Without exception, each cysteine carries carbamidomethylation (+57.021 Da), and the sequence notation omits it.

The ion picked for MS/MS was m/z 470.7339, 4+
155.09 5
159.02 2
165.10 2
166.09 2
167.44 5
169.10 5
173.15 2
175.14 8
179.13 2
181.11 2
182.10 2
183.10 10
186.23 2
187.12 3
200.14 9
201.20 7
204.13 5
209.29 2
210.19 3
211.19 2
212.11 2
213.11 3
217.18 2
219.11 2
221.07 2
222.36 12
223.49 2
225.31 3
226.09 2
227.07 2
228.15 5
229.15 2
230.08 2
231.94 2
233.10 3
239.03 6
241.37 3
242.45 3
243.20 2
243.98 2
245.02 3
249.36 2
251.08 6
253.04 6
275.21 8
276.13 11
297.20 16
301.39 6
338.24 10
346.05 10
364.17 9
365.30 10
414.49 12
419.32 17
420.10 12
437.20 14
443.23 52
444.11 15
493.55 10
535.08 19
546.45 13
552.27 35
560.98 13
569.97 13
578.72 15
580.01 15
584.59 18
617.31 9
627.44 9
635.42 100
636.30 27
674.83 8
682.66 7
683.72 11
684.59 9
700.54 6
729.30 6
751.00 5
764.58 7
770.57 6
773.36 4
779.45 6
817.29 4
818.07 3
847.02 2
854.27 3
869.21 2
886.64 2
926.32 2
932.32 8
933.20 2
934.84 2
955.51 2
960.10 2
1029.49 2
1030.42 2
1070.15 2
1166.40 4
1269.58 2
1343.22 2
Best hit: LSHDAESEREDPAPAKK
Reliability: 99%
Next best: nothing close
Modifications: none | Chemical formula: C78H126N24O30 | Monoisotopic mass: 1878.9072 Da | Precursor mass error: -0.4 ppm | Explained intensity: 34% | Backbone bonds with an ion: 7 of 16 | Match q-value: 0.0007 | Measured neutral mass: 1878.906 Da | Order not fixed by the main ion series: L1-H3, D4-D11
Fragment matches: 275.21 is y2, 346.05 is y3, 443.23 is y4, 222.36 is y4^2, 338.24 is b3, 1269.58 is b11, 635.42 is b11^2, 683.72 is b12^2, 578.72 is b16^3, 419.32 is y8-18^2, 183.10 is b2-18, 444.11 is y4 iso1

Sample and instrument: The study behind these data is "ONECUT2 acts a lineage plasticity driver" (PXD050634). Origin (species): Homo sapiens. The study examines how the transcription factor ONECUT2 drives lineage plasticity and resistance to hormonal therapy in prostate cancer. Sample details: treatment: Myc-Trap pull-down (bait ONECUT2-myc); extract: Myc-Trap immunoprecipitate, in-gel tryptic digest. Peptides were generated by digestion with trypsin. Recorded on Orbitrap Fusion Lumos. Fragment masses are of low resolution, good to about 0.5 m/z.